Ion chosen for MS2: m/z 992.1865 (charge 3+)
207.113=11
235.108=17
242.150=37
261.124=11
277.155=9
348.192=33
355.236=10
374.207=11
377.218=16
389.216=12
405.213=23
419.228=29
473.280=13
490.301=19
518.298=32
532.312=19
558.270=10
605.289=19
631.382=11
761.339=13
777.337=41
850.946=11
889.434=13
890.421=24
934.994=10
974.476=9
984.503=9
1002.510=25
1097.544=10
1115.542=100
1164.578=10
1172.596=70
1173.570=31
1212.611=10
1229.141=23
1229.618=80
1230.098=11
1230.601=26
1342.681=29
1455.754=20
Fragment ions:
- 207.113: internal-AY-CO
- 235.108: internal-AY
- 242.150: b3
- 261.124: internal-PY
- 277.155: internal-YL
- 348.192: internal-AYL
- 374.207: internal-LPY
- 377.218: a4
- 389.216: y4
- 405.213: b4
- 490.301: a5
- 518.298: b5
- 558.270: y11^2
- 605.289: y6
- 631.382: b6
- 761.339: internal-PYIEEE
- 777.337: y8
- 890.421: y9
- 1115.542: y11
- 1172.596: y21^2
- 1229.141: y22^2
- 1455.754: y14
Peptide: AVAYLLPYIEEEKLLNPQIGDTDNAGK
Confidence: 0.90
Calculated mass: 2973.5335 Da
Precursor mass error: +1.4 ppm
Share of listed intensity explained: 61%
Cleavages seen: 10 of 26
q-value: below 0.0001

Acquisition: The sample derives from Maribacter sp. MAR_2009_72. The sample: strain: MAR_2009_72 (DSM 29384); material: cells; medium: HaHa_100V with 0.3 g/L casamino acids; treatment: galactose; dose: 2 g/L; time: harvest at OD600 0.25. Proteolysis: trypsin. Which instrument and fragmentation? Q Exactive HF and HCD.